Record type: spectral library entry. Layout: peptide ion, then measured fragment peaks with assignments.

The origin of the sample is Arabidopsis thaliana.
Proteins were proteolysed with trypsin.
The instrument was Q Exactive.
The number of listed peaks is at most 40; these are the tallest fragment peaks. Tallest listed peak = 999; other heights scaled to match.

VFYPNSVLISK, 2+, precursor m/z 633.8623
120.082|829 (F immonium)
127.088|102
129.103|219 (y1-H2O)
130.087|94 (y1-NH3)
136.077|722 (Y immonium)
147.114|172 (y1)
155.082|128
175.120|202
183.151|122
201.124|120 (internal IS)
211.146|133
212.104|122 (internal PN)
219.151|999 (a2)
226.120|165
234.146|180 (y2)
247.145|791 (b2)
283.144|91
296.154|142
299.136|105 (internal PNS)
324.147|113
380.194|114
398.207|104 (internal PNSV)
429.260|331 (y8^2)
460.316|137 (y4)
494.268|58
510.793|104 (y9^2)
511.291|311 (internal PNSVL)
516.291|141
600.354|274
624.381|189
629.374|101
630.375|116
646.412|115 (y6)
674.354|60
760.466|237 (y7)
773.386|108
857.515|918 (y8)
928.399|139
941.543|101
1020.577|290 (y9)
How sure: 99%

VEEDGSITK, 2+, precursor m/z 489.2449
129.103|175 (y1-H2O)
130.087|80 (y1-NH3)
136.077|38
147.114|190 (y1)
158.094|39
175.120|146
183.113|63
187.109|34
199.182|88
201.124|276 (a2)
204.135|53
211.109|155 (b2-H2O)
226.119|55
227.176|36
229.119|188 (b2)
230.152|35 (y2-H2O)
244.132|21
244.167|27
245.092|55
245.124|62
248.162|137 (y2)
262.152|999
275.174|65
314.151|50
361.245|39 (y3)
375.226|75
433.241|69
456.212|36
473.240|34
505.301|101 (y5)
605.292|59
620.325|89 (y6)
662.314|171
731.352|94 (y7-H2O)
749.356|366
751.352|19
860.405|55 (y8-H2O)
862.432|127
878.416|144 (y8)
879.407|50
How sure: 99%

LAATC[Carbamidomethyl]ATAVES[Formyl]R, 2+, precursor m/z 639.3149
129.103|95
130.087|65
136.077|52
147.114|85
155.082|51
157.134|115 (a2)
169.135|52
173.092|35
175.120|39 (y1)
185.129|215 (b2)
197.129|999
226.155|36
254.151|69
256.167|59 (b3)
258.146|37
284.126|103
290.147|45 (y2)
333.179|50
404.199|41
412.216|43
430.224|608
431.235|165
432.183|56
500.255|46
517.284|52
518.263|51 (y4)
528.251|38
585.814|151
589.298|69 (y5)
628.315|89
690.346|198 (y6)
713.406|55
741.397|181
761.382|195 (y7)
921.413|186 (y8)
974.500|132
976.489|37
1022.463|119 (y9)
1093.499|120 (y10)
1164.529|40 (y11)
How sure: 90%